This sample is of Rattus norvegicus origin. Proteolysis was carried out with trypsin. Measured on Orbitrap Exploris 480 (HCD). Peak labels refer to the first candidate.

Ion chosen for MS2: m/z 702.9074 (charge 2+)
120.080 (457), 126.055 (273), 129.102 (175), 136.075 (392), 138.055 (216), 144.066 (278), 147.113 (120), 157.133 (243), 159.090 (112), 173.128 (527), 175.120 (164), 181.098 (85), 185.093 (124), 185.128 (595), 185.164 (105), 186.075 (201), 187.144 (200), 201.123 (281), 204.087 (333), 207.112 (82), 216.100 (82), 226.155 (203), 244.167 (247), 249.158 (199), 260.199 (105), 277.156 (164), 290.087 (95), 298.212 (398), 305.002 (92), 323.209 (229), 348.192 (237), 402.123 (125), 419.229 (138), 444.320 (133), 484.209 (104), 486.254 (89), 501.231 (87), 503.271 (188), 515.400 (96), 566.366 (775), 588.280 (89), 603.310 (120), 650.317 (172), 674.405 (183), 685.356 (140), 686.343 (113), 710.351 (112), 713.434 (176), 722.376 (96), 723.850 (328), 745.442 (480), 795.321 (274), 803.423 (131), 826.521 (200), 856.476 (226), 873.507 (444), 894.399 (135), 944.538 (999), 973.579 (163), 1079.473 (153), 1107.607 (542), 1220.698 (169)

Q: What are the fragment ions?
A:
129.10  y1-H2O
136.08  immonium Y
147.11  y1
157.13  a2
185.13  b2
260.20  y2
298.21  b3
348.19  internal ALY
419.23  internal ALYA
444.32  y4
674.41  y6
745.44  y7
856.48  y8-NH3
873.51  y8
944.54  y9
1107.61  y10
1220.70  y11

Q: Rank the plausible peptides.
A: LALYAQATEALLK 0.99

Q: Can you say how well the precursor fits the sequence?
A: Compared with the calculated m/z (702.9085), the error amounts to -1.5 ppm.